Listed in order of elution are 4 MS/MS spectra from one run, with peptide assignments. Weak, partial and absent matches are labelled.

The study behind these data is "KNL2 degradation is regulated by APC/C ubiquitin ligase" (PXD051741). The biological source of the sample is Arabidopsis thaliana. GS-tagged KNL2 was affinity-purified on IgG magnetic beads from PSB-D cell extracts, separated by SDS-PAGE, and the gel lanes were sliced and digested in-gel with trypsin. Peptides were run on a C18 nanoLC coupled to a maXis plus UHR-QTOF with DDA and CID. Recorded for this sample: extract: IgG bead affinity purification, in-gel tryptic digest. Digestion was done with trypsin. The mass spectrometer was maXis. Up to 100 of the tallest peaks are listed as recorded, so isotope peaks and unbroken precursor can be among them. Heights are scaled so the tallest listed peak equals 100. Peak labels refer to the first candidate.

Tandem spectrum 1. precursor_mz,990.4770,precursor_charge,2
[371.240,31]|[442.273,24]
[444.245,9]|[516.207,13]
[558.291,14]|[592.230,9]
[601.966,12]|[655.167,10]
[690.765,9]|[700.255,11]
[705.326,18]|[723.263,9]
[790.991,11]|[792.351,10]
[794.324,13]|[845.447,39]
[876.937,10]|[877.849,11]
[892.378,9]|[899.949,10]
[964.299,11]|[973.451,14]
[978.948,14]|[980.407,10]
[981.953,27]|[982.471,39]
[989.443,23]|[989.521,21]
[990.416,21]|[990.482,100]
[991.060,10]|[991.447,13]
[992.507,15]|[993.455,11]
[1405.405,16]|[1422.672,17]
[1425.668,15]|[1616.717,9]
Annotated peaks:
371.240,y3 +PVR
442.273,y4 +A
845.447,y8
1422.672,y13
558.291,b6
705.326,b7 +M[Oxidation]
792.351,b8 +S
981.953,prec-NH3(2+)
990.482,prec(2+)
Proposed peptides: {"AASSQLM[Oxidation]SNTQSTQSAPVR": 0.90}
Mass error: +0.8 ppm
Precursor neutral mass: 1978.939 Da

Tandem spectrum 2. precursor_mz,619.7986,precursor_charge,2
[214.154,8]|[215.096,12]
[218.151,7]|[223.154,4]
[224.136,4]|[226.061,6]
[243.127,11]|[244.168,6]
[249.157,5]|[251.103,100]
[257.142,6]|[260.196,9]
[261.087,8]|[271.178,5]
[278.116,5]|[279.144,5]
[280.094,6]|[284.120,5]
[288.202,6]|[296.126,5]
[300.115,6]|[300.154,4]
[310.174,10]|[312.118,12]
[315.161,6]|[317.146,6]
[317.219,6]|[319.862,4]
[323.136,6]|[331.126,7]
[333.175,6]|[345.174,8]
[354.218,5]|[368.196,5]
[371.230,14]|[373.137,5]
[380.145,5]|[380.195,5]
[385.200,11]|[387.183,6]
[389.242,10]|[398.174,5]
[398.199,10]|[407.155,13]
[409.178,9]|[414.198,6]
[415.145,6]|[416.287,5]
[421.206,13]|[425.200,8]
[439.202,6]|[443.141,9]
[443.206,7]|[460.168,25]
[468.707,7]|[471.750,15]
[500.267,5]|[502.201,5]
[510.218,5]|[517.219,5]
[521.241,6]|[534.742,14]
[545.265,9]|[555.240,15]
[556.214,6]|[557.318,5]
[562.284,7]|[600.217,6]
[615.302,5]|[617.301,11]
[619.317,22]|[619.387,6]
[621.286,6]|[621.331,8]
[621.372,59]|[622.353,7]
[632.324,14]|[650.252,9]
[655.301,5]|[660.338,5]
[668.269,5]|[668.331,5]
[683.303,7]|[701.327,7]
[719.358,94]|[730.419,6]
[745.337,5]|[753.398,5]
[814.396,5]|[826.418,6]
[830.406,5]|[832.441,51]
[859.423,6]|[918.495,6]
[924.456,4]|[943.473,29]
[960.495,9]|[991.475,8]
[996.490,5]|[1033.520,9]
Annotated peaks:
260.196,y2 +IK
389.242,y3 +E
632.324,y5 +NE
719.358,y6 +S
832.441,y7 +L
960.495,y8 +Q
562.284,y9(2+) +Y
407.155,b3 +DYQ
371.230,y3-H2O
500.267,y4-H2O
615.302,y5-NH3
943.473,y8-NH3
471.750,y8-H2O(2+)
261.087,b2-H2O
251.103,a2
331.126,internal-SNE
373.137,internal-NEE
460.168,internal-SNEE
Proposed peptides: {"DYQLSNEEIK": 0.99}
Mass error: +0.0 ppm
Precursor neutral mass: 1237.583 Da

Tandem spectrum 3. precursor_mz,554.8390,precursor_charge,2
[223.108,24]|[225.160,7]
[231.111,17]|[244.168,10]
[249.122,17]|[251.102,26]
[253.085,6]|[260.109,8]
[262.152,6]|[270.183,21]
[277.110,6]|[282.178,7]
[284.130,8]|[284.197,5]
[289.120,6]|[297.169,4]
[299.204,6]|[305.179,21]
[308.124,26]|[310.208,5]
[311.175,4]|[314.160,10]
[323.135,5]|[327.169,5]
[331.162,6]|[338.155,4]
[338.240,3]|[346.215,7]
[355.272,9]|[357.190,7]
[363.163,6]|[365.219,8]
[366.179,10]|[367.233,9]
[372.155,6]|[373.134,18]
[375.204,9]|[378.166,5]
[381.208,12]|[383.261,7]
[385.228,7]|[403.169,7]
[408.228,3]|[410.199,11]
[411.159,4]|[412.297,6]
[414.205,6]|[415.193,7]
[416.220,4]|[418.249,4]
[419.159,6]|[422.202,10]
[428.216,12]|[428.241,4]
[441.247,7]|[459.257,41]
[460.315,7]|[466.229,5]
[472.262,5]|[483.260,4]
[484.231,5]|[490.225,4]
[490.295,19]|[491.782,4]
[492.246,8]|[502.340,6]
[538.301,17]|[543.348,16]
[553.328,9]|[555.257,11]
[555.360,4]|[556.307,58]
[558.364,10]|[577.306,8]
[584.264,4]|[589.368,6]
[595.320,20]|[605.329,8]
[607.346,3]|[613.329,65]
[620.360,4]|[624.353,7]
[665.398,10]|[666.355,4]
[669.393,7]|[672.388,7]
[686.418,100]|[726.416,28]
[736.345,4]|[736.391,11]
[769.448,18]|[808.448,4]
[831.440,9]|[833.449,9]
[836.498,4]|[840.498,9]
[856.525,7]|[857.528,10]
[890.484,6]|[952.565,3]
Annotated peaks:
305.179,y3 +TGK
459.257,y5 +PG
613.329,y7 +GP
726.416,y8 +I
952.565,y10 +LL
270.183,b3 +GVL
383.261,b4 +L
441.247,y5-H2O
538.301,y6-H2O
595.320,y7-H2O
355.272,a4
284.197,internal-LIG
365.219,internal-IGPP
410.199,internal-PPGTG
Proposed peptides: {"GVLLIGPPGTGK": 0.99}
Mass error: -1.6 ppm
Precursor neutral mass: 1107.663 Da
Probably mixed in: SYGLPVITTR [z=2] - b2 251.102, b3 308.124, y4 490.295, y5 589.368, y6 686.418, y8 856.525

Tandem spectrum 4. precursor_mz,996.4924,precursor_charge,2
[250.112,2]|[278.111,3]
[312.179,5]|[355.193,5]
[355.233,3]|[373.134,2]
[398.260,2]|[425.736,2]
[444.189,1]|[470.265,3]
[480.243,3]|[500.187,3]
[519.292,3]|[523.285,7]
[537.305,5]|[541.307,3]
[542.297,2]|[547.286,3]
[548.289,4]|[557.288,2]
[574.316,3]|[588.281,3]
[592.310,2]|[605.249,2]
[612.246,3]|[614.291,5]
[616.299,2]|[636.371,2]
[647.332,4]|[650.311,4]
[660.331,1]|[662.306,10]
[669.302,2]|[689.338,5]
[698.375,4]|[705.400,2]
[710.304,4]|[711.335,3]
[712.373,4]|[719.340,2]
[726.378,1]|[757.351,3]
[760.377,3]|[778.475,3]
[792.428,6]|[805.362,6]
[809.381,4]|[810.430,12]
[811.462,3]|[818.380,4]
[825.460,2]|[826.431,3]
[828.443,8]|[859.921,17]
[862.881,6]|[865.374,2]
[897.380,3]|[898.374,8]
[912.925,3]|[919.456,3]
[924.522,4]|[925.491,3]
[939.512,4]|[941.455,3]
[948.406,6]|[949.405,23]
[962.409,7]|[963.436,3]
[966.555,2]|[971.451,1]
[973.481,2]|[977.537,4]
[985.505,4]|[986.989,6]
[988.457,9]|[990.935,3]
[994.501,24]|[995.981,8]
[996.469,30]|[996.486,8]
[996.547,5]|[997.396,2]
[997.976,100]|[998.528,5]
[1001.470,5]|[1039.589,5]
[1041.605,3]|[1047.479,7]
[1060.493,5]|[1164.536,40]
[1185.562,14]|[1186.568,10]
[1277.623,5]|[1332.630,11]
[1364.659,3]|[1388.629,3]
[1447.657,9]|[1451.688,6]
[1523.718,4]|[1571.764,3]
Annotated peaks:
897.380,y9
1164.536,y12 +PGI
1277.623,y13 +L
1364.659,y14 +S
1451.688,y15 +S
859.921,y18(2+) +PVA
470.265,b5
541.307,b6 +A
828.443,b9 +SSL
925.491,b10 +P
523.285,b6-H2O
810.430,b9-H2O
996.486,prec(2+)
Proposed peptides: {"SSVPVASSLPGIGM[Oxidation]DSMAAAK": 0.45, "SSVPVASSLPGIGMDSM[Oxidation]AAAK": 0.45}
Precursor neutral mass: 1990.970 Da